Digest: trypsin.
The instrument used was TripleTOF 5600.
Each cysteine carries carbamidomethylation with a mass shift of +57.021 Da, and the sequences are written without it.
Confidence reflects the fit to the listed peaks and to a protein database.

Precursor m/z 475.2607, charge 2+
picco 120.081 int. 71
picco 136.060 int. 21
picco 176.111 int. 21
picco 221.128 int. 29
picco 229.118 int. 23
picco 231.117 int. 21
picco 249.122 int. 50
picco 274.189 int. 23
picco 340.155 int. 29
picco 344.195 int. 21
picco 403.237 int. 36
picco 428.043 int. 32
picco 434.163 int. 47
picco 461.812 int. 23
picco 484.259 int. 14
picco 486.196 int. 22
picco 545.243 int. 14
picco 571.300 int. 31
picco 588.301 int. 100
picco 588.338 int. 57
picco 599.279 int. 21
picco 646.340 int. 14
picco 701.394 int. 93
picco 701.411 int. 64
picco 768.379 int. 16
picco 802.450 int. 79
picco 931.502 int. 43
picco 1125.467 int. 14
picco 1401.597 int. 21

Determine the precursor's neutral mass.
A neutral mass of 948.507 Da follows from (m/z − 1.00728) × 2.

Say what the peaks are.
  274.189 y2
  403.237 y3
  588.301 y5
  701.394 y6
  802.450 y7
  249.122 b2
  231.117 b2-H2O
  344.195 b3-H2O
  221.128 a2
  229.118 internal EV
  120.081 imm F

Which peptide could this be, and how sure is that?
1. FTINAEVR - 0.99